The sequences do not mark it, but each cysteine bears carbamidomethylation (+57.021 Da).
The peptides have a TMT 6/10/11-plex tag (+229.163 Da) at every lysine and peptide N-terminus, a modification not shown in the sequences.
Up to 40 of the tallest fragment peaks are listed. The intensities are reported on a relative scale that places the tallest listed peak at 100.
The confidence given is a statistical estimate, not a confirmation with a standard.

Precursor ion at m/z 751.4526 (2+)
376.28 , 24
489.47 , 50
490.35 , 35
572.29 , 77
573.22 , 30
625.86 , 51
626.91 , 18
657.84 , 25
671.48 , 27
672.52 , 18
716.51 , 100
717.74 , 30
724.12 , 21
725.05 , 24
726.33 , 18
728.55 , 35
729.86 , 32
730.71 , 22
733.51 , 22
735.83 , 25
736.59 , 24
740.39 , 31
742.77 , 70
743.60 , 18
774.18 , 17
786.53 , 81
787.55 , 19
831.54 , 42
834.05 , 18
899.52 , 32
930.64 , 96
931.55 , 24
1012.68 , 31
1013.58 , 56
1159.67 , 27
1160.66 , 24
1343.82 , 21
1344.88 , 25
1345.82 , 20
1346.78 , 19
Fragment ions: 376.28 [y1 +K] | 490.35 [y2 +N] | 716.51 [y4 +LI] | 831.54 [y5 +D] | 930.64 [y6 +V] | 1159.67 [y8 +ND] | 572.29 [b3 +IND] | 671.48 [b4 +V] | 786.53 [b5 +D] | 899.52 [b6 +L] | 1012.68 [b7 +I] | 742.77 [precursor-H2O²⁺] | 573.22 [b3 13C] | 787.55 [b5 13C] | 931.55 [y6 13C] | 1160.66 [y8 13C]
Sequence: INDVDLINK [firm]
PTMs: only the fixed ones
Monoisotopic mass: 1500.8917 Da
Precursor mass error: -0.7 ppm
Cleavages seen: 7 of 8
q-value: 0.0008
Organism: Homo sapiens
Observed mass: 1500.891 Da

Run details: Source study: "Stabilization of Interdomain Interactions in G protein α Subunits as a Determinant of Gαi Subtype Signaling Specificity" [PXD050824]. The sample is from Homo sapiens. Enzyme: trypsin. MS instrument: Orbitrap Fusion | fragmentation: CID. Fragment masses are of low resolution, good to about 0.5 m/z.